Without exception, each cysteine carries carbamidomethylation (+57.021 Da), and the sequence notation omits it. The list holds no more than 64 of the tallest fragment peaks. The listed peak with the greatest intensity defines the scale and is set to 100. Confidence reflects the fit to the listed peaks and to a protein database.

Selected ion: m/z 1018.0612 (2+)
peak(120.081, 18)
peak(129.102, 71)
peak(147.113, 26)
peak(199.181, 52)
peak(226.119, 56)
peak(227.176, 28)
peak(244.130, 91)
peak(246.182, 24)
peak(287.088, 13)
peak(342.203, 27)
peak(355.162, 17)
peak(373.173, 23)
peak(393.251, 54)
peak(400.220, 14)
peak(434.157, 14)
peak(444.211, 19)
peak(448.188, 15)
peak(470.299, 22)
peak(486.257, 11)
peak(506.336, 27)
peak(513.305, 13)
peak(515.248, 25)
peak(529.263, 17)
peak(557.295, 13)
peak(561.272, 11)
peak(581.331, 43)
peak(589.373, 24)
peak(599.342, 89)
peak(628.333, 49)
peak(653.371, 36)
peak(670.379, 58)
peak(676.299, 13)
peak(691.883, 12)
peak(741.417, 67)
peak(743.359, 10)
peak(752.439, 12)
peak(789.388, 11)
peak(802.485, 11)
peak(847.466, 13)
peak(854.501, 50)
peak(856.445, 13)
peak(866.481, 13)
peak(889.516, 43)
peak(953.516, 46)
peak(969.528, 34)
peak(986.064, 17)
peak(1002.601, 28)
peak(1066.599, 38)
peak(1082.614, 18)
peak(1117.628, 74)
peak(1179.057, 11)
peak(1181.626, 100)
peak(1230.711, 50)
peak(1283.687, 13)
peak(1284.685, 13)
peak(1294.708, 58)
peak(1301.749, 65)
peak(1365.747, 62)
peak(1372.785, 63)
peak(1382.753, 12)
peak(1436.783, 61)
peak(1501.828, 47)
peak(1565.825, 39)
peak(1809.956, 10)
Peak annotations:
ion	m/z
y1	147.113
y2	246.182
y3	393.251
y4	506.336
y5	653.371
y6	752.439
y7	866.481
y8	953.516
y9	1066.599
y10	1181.626
y11	1294.708
y12	1365.747
y13	1436.783
y14	1565.825
y15^2	847.466
b2	227.176
b3	342.203
b4	470.299
b5	599.342
b6	670.379
b7	741.417
b8	854.501
b9	969.528
b10	1082.614
b12	1283.687
b13	1382.753
b13^2	691.883
y1-H2O	129.102
y5-CH4SO	589.373
y7-CH4SO	802.485
y8-CH4SO	889.516
y9-CH4SO	1002.601
y10-CH4SO	1117.628
y11-CH4SO	1230.711
y12-CH4SO	1301.749
y13-CH4SO	1372.785
y14-CH4SO	1501.828
b5-H2O	581.331
a2	199.181
parent-CH4SO^2	986.064
DK internal	244.130
DKE-H2O internal	355.162
DKE internal	373.173
KEAA internal	400.220
DKEA internal	444.211
SNVM[Oxidation] internal	448.188
IDKE internal	486.257
F immonium	120.081
b12 isotope	1284.685
Interpretation: IIDKEAAIDISNVM[Oxidation]IFVK
P(correct): 99%
Chemical formula: C92H155N21O28S; Precursor error: +0.4 ppm; Order not fixed by the main ion series: none

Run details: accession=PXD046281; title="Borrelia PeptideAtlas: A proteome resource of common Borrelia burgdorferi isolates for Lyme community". Taxonomy: Borreliella burgdorferi. Sample conditions: run type: fraction series; strain: B31-5A4; extract: total proteome, high pH reversed-phase fractionation; fraction: fraction 10.